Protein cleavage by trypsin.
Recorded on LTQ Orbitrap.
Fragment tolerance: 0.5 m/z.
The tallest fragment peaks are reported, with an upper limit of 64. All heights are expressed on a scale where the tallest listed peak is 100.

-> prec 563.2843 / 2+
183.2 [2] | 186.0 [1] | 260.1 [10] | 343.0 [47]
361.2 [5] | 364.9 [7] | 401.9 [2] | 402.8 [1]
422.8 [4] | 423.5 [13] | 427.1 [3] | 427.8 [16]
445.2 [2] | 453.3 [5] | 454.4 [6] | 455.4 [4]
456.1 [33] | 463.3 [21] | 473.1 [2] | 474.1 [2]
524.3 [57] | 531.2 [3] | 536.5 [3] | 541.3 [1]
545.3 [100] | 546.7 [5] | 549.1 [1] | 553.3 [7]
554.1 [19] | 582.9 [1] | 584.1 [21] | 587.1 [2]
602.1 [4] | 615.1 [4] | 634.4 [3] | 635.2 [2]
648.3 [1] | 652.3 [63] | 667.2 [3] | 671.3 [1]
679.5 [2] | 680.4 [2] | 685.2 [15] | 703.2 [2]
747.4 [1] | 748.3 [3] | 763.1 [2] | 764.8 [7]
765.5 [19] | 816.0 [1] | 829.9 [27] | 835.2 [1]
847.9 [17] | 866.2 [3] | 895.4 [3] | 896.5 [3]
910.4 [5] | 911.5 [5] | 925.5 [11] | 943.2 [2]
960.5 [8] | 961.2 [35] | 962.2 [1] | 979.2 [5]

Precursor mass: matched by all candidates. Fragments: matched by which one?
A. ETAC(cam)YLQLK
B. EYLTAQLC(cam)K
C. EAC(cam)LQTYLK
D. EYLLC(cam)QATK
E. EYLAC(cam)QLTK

C fits best. b and y ions that find a matching peak: 4 for A, 1 for B, 13 for C, 2 for D and 3 for E.

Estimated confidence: high
Fragment annotation: 652.3: y5 | 524.3: y4 | 343.0: b3-H2O | 584.1: b5-H2O | 463.3: y7++ | 765.5: y6 | 554.1: prec-H2O++ | 685.2: b6-H2O | 925.5: y7 | 260.1: y2 | 361.2: b3 | 634.4: y5-H2O | 866.2: b7 | 748.3: y6-NH3 | 183.2: b2-H2O | 635.2: y5-H2O M+1